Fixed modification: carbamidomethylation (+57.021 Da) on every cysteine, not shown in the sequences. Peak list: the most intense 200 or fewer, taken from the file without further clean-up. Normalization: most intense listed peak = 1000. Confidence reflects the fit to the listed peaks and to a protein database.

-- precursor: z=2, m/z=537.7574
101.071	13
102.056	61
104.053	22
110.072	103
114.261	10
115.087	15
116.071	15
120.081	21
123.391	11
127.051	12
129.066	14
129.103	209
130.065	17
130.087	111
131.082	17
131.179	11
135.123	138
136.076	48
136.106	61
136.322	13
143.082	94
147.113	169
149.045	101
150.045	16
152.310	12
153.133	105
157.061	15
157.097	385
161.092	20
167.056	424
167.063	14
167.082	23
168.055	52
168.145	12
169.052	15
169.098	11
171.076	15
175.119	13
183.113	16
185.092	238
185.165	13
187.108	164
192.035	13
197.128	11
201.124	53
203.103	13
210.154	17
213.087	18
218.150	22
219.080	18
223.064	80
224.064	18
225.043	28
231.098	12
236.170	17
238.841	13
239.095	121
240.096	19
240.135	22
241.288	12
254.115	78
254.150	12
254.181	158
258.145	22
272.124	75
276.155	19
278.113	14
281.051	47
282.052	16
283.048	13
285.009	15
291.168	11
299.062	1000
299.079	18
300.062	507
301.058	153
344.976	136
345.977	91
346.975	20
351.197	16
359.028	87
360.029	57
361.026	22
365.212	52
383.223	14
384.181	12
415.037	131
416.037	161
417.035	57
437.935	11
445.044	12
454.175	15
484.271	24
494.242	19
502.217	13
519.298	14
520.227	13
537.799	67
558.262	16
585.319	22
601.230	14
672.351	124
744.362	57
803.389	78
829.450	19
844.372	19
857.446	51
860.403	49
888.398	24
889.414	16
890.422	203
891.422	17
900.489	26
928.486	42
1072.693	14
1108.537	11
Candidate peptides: {"SPSMSTTETK(+6)": "confident"}
Modified residues: a heavy SILAC label on K10; Mass error: -0.3 ppm; Backbone bonds with an ion: 9 of 9; Taxon: Mus musculus; Stretches of unproven order: none
Peak annotations:
* 157.097 = a2
* 185.092 = b2
* 890.422 = y8
* 254.181 = y2
* 135.123 = y1-H2O
* 672.351 = y6
* 153.133 = y1
* 803.389 = y7
* 254.115 = b3-H2O
* 272.124 = b3
* 102.056 = immonium E
* 136.106 = y1-NH3
* 365.212 = y3-H2O
* 484.271 = y4
* 167.082 = b2-H2O
* 104.053 = immonium M
* 585.319 = y5
* 494.242 = y9++
* 891.422 = y8 isotope
* 236.170 = y2-H2O
* 383.223 = y3

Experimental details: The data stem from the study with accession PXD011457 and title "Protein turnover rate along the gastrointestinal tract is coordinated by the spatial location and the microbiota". The sample under study is from Mus musculus. The proteins had been digested by trypsin. Fragmentation used: HCD.